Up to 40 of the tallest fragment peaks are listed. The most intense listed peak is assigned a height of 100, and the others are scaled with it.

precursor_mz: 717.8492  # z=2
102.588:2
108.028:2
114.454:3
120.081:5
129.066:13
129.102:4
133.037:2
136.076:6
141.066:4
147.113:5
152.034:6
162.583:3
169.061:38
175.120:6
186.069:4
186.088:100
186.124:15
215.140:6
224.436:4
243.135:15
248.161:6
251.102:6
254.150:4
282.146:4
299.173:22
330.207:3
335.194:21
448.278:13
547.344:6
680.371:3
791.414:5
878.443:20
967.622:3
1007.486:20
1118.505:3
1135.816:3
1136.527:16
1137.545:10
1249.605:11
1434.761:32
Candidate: GQLEESEDVLSTK
P(correct): 0.99
Could also be: none close
PTMs: none | Calculated monoisotopic mass: 1433.6886 Da | Mass error: -3.3 ppm | Intensity explained: 69% | Bond coverage: 10 of 12 | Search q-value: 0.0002 | Order not fixed by the main ion series: G1-Q2, E7-D8
Interpreted peaks: 147.113 is y1 | 248.161 is y2 | 335.194 is y3 | 448.278 is y4 | 547.344 is y5 | 791.414 is y7 | 878.443 is y8 | 1007.486 is y9 | 1136.527 is y10 | 1249.605 is y11 | 186.088 is b2 | 299.173 is b3 | 129.102 is y1-H2O | 1118.505 is y10-H2O | 169.061 is b2-NH3 | 282.146 is b3-NH3 | 215.140 is internal LE-CO | 243.135 is internal LE

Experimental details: The sample under study is from Verticillium dahliae JR2. The proteins had been digested by trypsin. What were the spectra measured on? Q Exactive HF. The peak lists were processed by MaxQuant, which moves fragments of known charge to their 1+ m/z.